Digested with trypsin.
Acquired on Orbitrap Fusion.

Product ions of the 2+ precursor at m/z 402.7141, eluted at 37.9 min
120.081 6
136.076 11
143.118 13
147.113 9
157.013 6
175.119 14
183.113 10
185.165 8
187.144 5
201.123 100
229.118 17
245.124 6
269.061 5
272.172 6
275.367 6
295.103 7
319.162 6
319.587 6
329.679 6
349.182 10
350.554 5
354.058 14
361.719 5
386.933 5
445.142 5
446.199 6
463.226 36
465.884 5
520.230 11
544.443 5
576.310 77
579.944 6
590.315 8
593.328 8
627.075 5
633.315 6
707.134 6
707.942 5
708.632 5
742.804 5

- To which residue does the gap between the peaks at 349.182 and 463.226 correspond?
  A gap of 114.044 fits asparagine (N), residue mass 114.043.

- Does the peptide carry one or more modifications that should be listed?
  No, none to report.

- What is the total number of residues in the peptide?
  The peptide has 7 residues.

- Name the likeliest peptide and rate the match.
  {"DLLNSSR": "probable, 90%"}

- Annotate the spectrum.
  175.119 -> y1, 201.123 -> a2, 229.118 -> b2, 245.124 -> y2-NH3, 349.182 -> y3, 446.199 -> y4-NH3, 463.226 -> y4, 576.310 -> y5